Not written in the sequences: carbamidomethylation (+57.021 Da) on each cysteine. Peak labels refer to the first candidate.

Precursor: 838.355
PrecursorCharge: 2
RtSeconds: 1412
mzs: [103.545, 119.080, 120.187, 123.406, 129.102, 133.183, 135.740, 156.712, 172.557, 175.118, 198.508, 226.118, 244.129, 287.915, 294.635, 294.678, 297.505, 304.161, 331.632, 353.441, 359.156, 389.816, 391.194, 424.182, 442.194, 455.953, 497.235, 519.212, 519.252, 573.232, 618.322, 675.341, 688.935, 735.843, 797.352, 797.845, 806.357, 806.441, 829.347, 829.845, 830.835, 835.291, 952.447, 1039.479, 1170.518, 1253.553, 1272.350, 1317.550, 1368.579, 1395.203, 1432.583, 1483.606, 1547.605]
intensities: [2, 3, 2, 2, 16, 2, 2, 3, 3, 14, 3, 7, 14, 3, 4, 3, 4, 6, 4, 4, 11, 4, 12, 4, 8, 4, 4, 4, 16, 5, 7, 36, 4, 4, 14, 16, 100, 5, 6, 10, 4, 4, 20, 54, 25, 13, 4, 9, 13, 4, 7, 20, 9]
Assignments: 175.12: y1 +R, 304.16: y2 +E, 391.19: y3 +S, 519.25: y4 +Q, 618.32: y5 +V, 675.34: y6 +G, 952.45: y8 +NY, 1039.48: y9 +S, 1170.52: y10 +M, 1317.55: y11 +M[Oxidation], 1432.58: y12 +D, 1547.61: y13 +D, 244.13: b2 +KD, 359.16: b3 +D, 1253.55: y11-CH4SO, 1368.58: y12-CH4SO, 1483.61: y13-CH4SO, 226.12: b2-H2O, 442.19: b4-CH4SO, 573.23: b5-CH4SO, 806.36: prec-CH4SO++, 829.35: prec-H2O++, 829.85: prec-NH3++
Sequence: KDDM[Oxidation]MSNYGVQSER
ID confidence: high, 95%
Modified residues: oxidation on M4
Chemical formula: C66H106N20O27S2
Theoretical neutral mass: 1674.6978 Da
Explained intensity: 75%
Cleavages seen: 12 of 13
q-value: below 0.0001
Protein: Protein translocase subunit SecA (secA, A0A0T7APW0)
Protein positions: 489-502
Residues whose order the peaks leave open: N7-Y8

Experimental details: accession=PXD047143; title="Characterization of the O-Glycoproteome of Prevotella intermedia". The sample was sourced from Prevotella intermedia ATCC 25611 = DSM 20706. Sample conditions: strain: ATCC 25611. Protease: trypsin. Spectra from Orbitrap Fusion Lumos.